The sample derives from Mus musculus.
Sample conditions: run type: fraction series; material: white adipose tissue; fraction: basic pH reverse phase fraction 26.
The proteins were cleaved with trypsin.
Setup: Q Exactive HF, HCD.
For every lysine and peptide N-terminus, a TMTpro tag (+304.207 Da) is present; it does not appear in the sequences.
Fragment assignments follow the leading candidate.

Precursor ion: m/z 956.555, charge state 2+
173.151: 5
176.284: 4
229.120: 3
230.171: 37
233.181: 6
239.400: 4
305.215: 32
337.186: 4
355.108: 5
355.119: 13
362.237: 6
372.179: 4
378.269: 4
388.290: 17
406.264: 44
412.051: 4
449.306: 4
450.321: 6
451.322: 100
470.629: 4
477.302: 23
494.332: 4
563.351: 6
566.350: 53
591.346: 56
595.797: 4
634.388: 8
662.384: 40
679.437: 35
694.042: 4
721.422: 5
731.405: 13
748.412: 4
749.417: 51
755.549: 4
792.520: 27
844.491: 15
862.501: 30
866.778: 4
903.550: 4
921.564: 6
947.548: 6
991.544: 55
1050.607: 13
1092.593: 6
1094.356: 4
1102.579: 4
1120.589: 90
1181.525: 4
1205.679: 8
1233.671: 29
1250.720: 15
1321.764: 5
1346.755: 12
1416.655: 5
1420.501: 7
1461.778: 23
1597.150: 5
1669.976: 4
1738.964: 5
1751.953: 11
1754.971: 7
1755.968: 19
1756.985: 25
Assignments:
mz,ion
451.322,y1 +K
566.350,y2 +D
679.437,y3 +I
792.520,y4 +I
921.564,y5 +E
1050.607,y6 +E
1250.720,y8 +SL
1321.764,y9 +A
406.264,b1 +T
477.302,b2 +A
591.346,b3 +N
662.384,b4 +A
749.417,b5 +S
862.501,b6 +L
991.544,b7 +E
1120.589,b8 +E
1233.671,b9 +I
1346.755,b10 +I
1461.778,b11 +D
903.550,y5-18
731.405,b5-18
844.491,b6-18
1102.579,b8-18
378.269,a1
449.306,a2
563.351,a3
634.388,a4
721.422,a5
1092.593,a8
1205.679,a9
947.548,precursor-18(2+)
229.120,int ID
372.179,int LEE
305.215,cleaved tag
Interpretation: TANASLEEIIDK, 0.99
Modified residues: only the fixed ones | Backbone bonds with an ion: 11 of 11 | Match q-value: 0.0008 | Protein: Intermembrane lipid transfer protein VPS13C (Vps13c, Q8BX70) | Location: 732-743 | Organism: Mus musculus | Neutral mass: 1911.095 Da